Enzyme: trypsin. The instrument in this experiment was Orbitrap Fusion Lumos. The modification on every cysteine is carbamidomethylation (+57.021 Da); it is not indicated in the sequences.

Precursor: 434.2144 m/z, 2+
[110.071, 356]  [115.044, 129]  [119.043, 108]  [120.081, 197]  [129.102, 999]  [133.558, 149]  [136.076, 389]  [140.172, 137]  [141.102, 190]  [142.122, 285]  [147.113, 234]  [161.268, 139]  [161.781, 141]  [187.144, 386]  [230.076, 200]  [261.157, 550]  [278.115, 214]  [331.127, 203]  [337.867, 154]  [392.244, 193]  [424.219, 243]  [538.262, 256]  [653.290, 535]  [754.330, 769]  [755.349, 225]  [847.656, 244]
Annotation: y1-H2O = 129.102; Y immonium = 136.076; y1 = 147.113; a2 = 187.144; internal DN = 230.076; y2 = 261.157; internal NY = 278.115; internal TDN = 331.127; y3 = 424.219; y4 = 538.262; y5 = 653.290; y6 = 754.330
Candidate: LTDNYNK, near certain
Modifications: none | Calculated monoisotopic mass: 866.4134 Da | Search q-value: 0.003 | Order not shown by the fragments: none